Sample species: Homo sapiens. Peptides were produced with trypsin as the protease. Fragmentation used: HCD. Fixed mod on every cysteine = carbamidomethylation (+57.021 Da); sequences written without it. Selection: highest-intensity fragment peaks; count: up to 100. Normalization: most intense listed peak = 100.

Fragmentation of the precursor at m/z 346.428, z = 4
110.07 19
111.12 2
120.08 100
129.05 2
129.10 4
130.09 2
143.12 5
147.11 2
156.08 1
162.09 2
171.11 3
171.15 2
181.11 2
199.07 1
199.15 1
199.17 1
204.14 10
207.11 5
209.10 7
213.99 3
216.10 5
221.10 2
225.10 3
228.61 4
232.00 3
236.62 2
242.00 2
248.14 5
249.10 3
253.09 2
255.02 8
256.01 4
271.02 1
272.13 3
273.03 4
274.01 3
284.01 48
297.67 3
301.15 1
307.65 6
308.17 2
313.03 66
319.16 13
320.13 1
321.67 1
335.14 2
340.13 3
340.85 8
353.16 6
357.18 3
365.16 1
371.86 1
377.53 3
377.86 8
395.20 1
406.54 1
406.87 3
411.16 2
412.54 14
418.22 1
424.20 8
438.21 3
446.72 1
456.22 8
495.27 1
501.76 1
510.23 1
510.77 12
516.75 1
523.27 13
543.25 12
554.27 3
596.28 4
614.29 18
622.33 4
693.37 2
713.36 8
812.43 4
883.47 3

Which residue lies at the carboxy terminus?
K (lysine).

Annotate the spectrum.
ion	m/z
immonium H	110.07
immonium F	120.08
y_1-H2O	129.10
y_1-NH3	130.09
internal AV-CO	143.12
y_1	147.11
internal AV	171.11
internal VV-CO	171.15
internal HA-CO	181.11
internal VV	199.15
y_2	204.14
a_2	207.11
internal HA	209.10
internal SQ	216.10
internal SH	225.10
y_4^2	228.61
internal HN[Deamidated]	253.09
y_5^2	272.13
y_3-H2O	301.15
y_6^2	307.65
internal HAV	308.17
y_3	319.16
internal SHN[Deamidated]	340.13
y_10^3	340.85
internal SQH	353.16
y_7^2	357.18
y_12^3	412.54
internal SQHA	424.20
y_4-H2O	438.21
y_4	456.22
y_10-H2O^2	501.76
y_10^2	510.77
y_5	543.25
y_6-H2O	596.28
y_6	614.29
y_7	713.36
y_8	812.43
y_9	883.47

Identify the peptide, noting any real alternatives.
FSQHAVVASHN[Deamidated]GK (0.99)

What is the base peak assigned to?
Ion: immonium F. m/z: 120.08. Corresponds to the immonium ion of phenylalanine.

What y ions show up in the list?
y1, y2, y3, y4, y5, y6, y7, y8, y9, y10 and y12.

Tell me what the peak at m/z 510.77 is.
Peak at m/z 510.77, assigned y_10^2: the last 10 residues (HAVVASHNGK), charge 2+.

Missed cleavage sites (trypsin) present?
No.